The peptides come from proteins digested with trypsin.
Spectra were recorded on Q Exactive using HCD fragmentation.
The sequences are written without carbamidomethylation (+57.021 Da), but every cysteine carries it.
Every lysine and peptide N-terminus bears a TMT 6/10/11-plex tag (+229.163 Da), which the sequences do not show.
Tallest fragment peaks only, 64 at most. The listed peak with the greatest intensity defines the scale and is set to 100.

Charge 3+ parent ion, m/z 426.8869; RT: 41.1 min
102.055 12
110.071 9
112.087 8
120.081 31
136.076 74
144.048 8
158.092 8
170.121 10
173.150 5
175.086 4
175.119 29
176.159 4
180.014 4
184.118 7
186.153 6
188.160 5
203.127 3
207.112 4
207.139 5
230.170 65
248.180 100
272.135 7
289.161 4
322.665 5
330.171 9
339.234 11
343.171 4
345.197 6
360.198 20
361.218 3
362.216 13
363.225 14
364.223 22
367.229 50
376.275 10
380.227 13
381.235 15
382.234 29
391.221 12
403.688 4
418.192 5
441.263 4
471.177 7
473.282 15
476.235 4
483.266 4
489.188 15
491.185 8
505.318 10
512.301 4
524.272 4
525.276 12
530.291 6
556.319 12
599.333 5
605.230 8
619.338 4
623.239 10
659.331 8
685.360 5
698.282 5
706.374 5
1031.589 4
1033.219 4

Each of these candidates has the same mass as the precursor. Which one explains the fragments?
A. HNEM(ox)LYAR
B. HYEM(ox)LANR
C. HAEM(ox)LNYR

Candidate B: HYEM(ox)LANR.

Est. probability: 99%
Annotation:
* 136.076 = Imm-Y
* 230.170 = intact tag
* 367.229 = b1
* 175.119 = y1
* 360.198 = y3
* 473.282 = y4
* 102.055 = Imm-E
* 556.319 = y5-CH4SO
* 339.234 = a1
* 110.071 = Imm-H
* 330.171 = b3++
* 158.092 = y1-NH3
* 659.331 = b3
* 112.087 = Imm-R-NH3
* 184.118 = b1++
* 272.135 = y2-NH3
* 530.291 = b2
* 685.360 = y6-CH4SO
* 403.688 = b4++
* 289.161 = y2
* 343.171 = y3-NH3